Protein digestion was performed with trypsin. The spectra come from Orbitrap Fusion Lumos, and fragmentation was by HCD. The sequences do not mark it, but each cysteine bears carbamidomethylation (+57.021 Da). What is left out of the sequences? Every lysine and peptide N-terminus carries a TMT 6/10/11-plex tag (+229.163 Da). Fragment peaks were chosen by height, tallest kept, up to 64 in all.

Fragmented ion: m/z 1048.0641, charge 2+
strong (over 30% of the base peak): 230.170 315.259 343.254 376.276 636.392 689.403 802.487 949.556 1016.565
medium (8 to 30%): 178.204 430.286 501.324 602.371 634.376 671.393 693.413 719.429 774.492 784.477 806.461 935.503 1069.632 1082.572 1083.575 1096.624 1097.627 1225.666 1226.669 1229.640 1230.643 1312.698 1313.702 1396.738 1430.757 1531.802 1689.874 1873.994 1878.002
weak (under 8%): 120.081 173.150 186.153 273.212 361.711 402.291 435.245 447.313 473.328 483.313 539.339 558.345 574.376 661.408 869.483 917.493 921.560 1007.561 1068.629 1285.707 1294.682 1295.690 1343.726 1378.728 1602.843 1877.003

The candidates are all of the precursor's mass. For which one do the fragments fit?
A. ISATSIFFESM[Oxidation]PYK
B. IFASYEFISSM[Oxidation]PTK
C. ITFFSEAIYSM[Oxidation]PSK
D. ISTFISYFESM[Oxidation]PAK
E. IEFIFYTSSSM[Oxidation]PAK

Best fit: A
b and y ion matches: 13 for A, 3 for B, 2 for C, 4 for D and 4 for E.

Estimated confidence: 99%
Fragment ions: y1 376.276; y2 539.339; y3 636.392; b1 343.254; b2 430.286; b3 501.324; b4 602.371; b5 689.403; b6 802.487; b7 949.556; b8 1096.624; b9 1225.666; b10 1312.698; y4-CH4SO 719.429; y5-CH4SO 806.461; y6-CH4SO 935.503; y7-CH4SO 1082.572; y8-CH4SO 1229.640; b3-H2O 483.313; b5-H2O 671.393; b6-H2O 784.477; b10-H2O 1294.682; a1 315.259; a2 402.291; a3 473.328; a4 574.376; a5 661.408; a6 774.492; a7 921.560; a8 1068.629; imm F 120.081; tag ion 230.170; y7-CH4SO M+1 1083.575; b8 M+1 1097.627; y8-CH4SO M+1 1230.643; b10 M+1 1313.702